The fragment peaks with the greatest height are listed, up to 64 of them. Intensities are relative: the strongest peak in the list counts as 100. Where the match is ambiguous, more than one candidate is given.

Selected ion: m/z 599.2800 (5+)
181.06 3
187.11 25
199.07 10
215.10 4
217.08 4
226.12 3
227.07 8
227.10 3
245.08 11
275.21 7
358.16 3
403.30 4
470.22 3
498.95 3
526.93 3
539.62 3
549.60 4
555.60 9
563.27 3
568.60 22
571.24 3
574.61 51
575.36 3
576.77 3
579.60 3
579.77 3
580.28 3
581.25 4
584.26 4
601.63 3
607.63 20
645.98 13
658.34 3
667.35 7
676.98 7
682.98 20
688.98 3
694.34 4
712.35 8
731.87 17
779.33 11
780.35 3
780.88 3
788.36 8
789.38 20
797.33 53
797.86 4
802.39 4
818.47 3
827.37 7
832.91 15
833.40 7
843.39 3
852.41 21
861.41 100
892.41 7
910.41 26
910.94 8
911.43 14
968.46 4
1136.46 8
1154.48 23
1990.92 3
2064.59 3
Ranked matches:
  ESEDKPEIEDVGSDEEEEKKDGDKKK | almost certain, 99%
PTMs: none; Chemical formula: C122H198N32O55; Calculated mass: 2991.3680 Da; Mass error: -1.5 ppm; Species: Homo sapiens; Measured neutral mass: 2991.364 Da; Residues the ladder does not order: E1-S2, E3-I8, E16-K19, K20-D21, G22-D23
Peak identities:
- internal DV-CO, 187.11
- b2-H2O, 199.07
- internal DV, 215.10
- b2, 217.08
- internal ED-H2O, 227.07
- internal PE, 227.10
- internal ED, 245.08
- y2, 275.21
- internal IED, 358.16
- y3, 403.30
- y14^3+, 555.60
- b5-H2O, 571.24
- y15^3+, 574.61
- y5, 575.36
- y16^3+, 607.63
- y17^3+, 645.98
- y11-H2O^2+, 658.34
- y11^2+, 667.35
- y18^3+, 688.98
- y12^2+, 731.87
- y13-NH3^2+, 780.88
- y13^2+, 789.38
- b7-H2O, 797.33
- y7, 818.47
- y14^2+, 832.91
- y15-H2O^2+, 852.41
- y15^2+, 861.41
- b8-H2O, 910.41
- y16^2+, 910.94
- y17^2+, 968.46
- b10-H2O, 1154.48

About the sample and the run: The sample derives from Homo sapiens. Recorded for this sample: material: exosomes (extracellular vesicles) from AML blasts; clinical group: acute myeloid leukemia; method: LC-MS/MS, Q Exactive. The sample was digested using trypsin. Dissociation method: HCD.